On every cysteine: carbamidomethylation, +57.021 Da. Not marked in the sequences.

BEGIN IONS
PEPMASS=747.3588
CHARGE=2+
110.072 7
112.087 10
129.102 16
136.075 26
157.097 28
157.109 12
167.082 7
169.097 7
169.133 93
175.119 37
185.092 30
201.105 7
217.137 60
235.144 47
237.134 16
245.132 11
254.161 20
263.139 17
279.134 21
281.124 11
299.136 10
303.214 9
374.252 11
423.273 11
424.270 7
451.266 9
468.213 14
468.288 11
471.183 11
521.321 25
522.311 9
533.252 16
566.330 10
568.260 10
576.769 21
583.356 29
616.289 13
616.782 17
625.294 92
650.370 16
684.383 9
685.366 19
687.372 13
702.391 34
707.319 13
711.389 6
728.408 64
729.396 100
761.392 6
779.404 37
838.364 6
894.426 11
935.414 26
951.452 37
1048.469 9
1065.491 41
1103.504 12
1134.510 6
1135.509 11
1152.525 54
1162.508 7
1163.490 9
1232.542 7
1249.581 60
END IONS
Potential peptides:
1) LMPSNGDEEFAKR	secure
Precursor error: +3.4 ppm; From protein: UTP--glucose-1-phosphate uridylyltransferase (NCU02797, Q7SEL5); Residues: 13-25; Order taken from the database: L1-M2
Annotation: 625.294 -> y11++, 1249.581 -> y11, 217.137 -> a2, 1152.525 -> y10, 1065.491 -> y9, 779.404 -> y6, 175.119 -> y1, 951.452 -> y8, 185.092 -> internal PS, 157.097 -> internal PS-CO, 521.321 -> y4, 576.769 -> y10++, 616.782 -> y11-NH3++, 533.252 -> y9++, 616.289 -> y11-H2O++, 157.109 -> y1-H2O, 245.132 -> b2, 281.124 -> internal PSN-H2O, 894.426 -> y7, 471.183 -> internal PSNGD, 374.252 -> y3, 1135.509 -> y10-NH3, 112.087 -> imm R-NH3, 568.260 -> y10-NH3++, 299.136 -> internal PSN, 303.214 -> y2, 1048.469 -> y9-NH3, 167.082 -> internal PS-H2O, 1134.510 -> y10-H2O, 761.392 -> y6-H2O

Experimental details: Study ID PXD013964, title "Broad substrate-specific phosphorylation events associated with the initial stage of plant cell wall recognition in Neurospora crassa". Organism: Neurospora crassa. The digesting enzyme was trypsin. Spectra from Q Exactive.